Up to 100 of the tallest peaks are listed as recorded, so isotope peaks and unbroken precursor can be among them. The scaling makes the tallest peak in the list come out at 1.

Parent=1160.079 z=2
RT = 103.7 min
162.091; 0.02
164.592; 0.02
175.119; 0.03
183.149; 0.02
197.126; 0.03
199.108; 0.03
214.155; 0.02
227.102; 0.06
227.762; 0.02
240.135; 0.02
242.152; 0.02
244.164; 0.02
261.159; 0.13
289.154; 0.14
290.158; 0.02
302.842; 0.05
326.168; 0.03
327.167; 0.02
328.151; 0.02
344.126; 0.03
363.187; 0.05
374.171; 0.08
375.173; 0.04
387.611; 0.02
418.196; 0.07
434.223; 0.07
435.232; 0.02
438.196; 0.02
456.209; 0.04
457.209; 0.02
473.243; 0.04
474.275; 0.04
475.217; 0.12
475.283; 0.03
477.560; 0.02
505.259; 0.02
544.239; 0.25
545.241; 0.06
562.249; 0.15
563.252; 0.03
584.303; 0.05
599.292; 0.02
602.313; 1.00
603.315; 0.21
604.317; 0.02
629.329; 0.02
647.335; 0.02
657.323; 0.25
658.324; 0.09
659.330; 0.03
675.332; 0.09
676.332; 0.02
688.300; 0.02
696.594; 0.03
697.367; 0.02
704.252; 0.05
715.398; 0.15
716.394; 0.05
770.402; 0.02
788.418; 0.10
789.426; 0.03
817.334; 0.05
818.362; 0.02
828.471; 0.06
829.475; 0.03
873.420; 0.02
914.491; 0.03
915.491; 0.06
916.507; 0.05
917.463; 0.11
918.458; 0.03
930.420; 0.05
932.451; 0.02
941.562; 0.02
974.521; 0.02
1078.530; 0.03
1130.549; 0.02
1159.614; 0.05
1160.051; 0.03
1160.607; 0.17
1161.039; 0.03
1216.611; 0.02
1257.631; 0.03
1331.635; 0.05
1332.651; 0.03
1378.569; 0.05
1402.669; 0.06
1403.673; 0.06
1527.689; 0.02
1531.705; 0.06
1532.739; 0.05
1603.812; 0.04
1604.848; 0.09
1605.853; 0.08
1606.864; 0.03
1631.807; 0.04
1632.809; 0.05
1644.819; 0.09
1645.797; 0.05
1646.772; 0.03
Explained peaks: 602.313: y6; 657.323: b6-H2O; 544.239: b5-H2O; 603.315: y6 M+1; 715.398: y7; 562.249: b5; 289.154: b2; 261.159: a2; 475.217: b4; 917.463: b8; 788.418: b7; 675.332: b6; 658.324: b6-H2O M+1; 1644.819: y15; 418.196: b3; 434.223: y4; 828.471: y8; 1402.669: y13; 545.241: b5-H2O M+1; 1403.673: y13 M+1; 1531.705: y14; 363.187: y3; 1331.635: y12; 584.303: y6-H2O; 1378.569: b12; 456.209: PAASE internal; 789.426: b7 M+1; 563.252: b5 M+1; 829.475: y8 M+1; 659.330: b6-H2O M+2; 941.562: y9; 770.402: b7-H2O; 290.158: b2 M+1; 327.167: PAAS internal; 457.209: PAASE internal M+1; 1216.611: y11; 647.335: a6; 240.135: PAA internal; 604.317: y6 M+2; 676.332: b6 M+1; 505.259: y5
Match: [Delta:H(2)C(2)]-VYEGSILEADC[Carbamidomethyl]DILIPAASEK
Confidence in the match: 0.90
Next best: n/a
PTMs: an acetaldehyde adduct on the N-terminus and carbamidomethylation on C11 | Intensity explained: 65% | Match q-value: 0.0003 | Protein's organism: Mus musculus | Observed mass: 2318.143 Da | Residues whose order the peaks leave open: V1-Y2, C11-D12, S19-K21

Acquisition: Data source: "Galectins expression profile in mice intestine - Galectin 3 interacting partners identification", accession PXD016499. Species sampled: Mus musculus. The study asks whether glycolipid- and galectin-driven (GL-Lect) endocytosis operates in mouse intestinal enterocytes. Galectins in jejunum enterocyte lysates were enriched with lactose beads and identified by MS. His-tagged galectin-3 bound to jejunum (versus PBS alone) was pulled down with Ni-NTA to identify its binding partners. Conditions of this sample: strain: C57BL/6; material: jejunum enterocytes. Proteins were cut into peptides with trypsin. Peptide fragmentation: HCD.